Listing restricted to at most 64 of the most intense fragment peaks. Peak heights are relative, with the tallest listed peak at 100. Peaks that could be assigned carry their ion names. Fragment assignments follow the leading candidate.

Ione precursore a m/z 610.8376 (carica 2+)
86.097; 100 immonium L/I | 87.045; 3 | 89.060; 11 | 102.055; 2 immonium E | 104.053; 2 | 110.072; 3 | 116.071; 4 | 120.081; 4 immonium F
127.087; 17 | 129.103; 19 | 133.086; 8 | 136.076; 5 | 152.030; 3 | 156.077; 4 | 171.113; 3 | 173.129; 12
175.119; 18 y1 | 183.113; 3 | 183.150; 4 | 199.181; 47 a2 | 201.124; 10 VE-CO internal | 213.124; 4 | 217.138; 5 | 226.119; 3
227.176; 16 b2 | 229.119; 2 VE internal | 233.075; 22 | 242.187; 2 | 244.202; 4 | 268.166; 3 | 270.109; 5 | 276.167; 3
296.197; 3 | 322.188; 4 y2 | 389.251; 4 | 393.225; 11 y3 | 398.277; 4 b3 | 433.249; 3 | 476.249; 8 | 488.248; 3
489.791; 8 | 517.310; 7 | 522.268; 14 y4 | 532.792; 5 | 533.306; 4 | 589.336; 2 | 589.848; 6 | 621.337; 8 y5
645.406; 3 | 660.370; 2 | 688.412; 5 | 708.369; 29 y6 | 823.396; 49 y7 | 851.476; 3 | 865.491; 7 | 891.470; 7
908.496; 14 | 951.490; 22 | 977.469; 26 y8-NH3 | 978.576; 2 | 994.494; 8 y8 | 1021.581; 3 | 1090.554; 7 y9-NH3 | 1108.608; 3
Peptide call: ILK[+43.0058]DSVEAFR
Reliability: toss-up
Other candidates: [+43.0058]-ILKDSVEAFR, long shot
The site of the modification is ambiguous.
From protein: aldehyde dehydrogenase (NAD(+)) (NITINOP_2690, A0A0S4KWV5) | Protein positions: 61-70 | Organism: Candidatus Nitrospira | Neutral mass: 1219.661 Da

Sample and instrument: Sample source (organism): Candidatus Nitrospira inopinata. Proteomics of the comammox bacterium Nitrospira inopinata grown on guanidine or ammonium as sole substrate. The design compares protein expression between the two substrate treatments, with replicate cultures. Protease: trypsin. Instrument used: Q Exactive HF. Fragmentation used: HCD.